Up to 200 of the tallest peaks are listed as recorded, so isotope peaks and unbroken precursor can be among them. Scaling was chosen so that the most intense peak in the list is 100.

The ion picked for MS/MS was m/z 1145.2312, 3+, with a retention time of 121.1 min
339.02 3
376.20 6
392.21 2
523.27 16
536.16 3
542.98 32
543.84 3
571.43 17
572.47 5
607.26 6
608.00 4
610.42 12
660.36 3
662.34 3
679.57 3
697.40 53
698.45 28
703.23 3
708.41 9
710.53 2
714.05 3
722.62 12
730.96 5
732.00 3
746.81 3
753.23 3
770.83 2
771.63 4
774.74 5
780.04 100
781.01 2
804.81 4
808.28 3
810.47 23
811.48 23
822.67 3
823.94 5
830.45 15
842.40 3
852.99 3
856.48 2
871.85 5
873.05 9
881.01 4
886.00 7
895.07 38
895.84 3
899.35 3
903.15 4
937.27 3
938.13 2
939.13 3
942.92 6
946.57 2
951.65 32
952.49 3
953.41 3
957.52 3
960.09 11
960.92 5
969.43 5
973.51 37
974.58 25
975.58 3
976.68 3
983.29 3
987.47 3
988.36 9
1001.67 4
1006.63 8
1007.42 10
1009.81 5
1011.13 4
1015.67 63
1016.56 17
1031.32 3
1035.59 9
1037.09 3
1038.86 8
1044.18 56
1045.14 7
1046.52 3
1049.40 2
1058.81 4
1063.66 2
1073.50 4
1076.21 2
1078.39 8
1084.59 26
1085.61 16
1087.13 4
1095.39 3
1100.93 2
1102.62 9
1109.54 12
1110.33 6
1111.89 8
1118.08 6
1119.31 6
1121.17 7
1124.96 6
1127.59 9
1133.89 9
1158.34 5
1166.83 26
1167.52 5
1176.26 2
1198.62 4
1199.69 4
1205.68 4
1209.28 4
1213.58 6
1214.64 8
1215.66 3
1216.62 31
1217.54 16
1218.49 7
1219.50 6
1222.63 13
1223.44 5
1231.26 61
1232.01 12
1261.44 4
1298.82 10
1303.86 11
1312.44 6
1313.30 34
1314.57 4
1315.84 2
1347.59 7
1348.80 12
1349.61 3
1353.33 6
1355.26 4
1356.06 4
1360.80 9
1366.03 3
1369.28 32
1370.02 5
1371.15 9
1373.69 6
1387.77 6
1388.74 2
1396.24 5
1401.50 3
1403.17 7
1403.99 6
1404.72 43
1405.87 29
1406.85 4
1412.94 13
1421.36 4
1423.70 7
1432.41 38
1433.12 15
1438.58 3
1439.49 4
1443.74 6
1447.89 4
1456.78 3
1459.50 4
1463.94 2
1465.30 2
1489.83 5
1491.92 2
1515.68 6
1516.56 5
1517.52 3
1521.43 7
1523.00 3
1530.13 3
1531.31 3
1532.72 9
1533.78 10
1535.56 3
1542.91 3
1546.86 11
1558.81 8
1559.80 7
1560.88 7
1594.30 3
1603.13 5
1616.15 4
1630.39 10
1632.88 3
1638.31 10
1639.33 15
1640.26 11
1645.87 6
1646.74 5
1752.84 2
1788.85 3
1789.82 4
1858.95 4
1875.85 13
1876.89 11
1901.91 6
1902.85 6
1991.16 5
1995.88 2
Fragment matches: y1 = 376.20, y2 = 523.27, y3 = 610.42, y4 = 697.40, y5 = 810.47, y6 = 973.51, y7 = 1102.62, y8 = 1216.62, y9 = 1347.59, y10 = 1404.72, y11 = 1532.72, y12 = 1645.87, y14 = 1875.85, y22++ = 1432.41, b3 = 571.43, b7 = 1084.59, b7++ = 542.98, b8 = 1213.58, b9 = 1314.57, b10 = 1443.74, b10++ = 722.62, b11 = 1558.81, b11++ = 780.04, b12++ = 830.45, b13 = 1788.85, b13++ = 895.07, b14 = 1901.91, b14++ = 951.65, b15++ = 1015.67, b16++ = 1044.18, b17++ = 1109.54, b19++ = 1231.26, b21++ = 1369.28, b22++ = 1412.94, y8-H2O = 1198.62, b15-H2O++ = 1006.63, b18++ or y18-H2O++ = 1166.83, b3 isotope = 572.47, y4 isotope = 698.45, y6 isotope = 974.58, b7 isotope = 1085.61, y8 isotope = 1217.54, y10 isotope = 1405.87, y11 isotope = 1533.78, b11 isotope = 1559.80, y12 isotope = 1646.74, y14 isotope = 1876.89, b14 isotope = 1902.85
Matches:
- [+229.1629]-LLDRNQDETEDTELQGMNEYLSSFK[+229.1629]	0.99
Mods: a TMT 6/10/11-plex tag on the N-terminus and a TMT 6/10/11-plex tag on K25; Monoisotopic mass: 3432.6761 Da; Intensity explained: 56%; Bonds covered: 19 of 24; Neutral mass: 3432.672 Da

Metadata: This one is from Homo sapiens. Conditions of this sample: fraction: 5. The protease used was trypsin. Peptides were fragmented with CID and the spectra were recorded on Orbitrap Fusion Lumos. The fragment scans are low resolution (about ±0.5 m/z).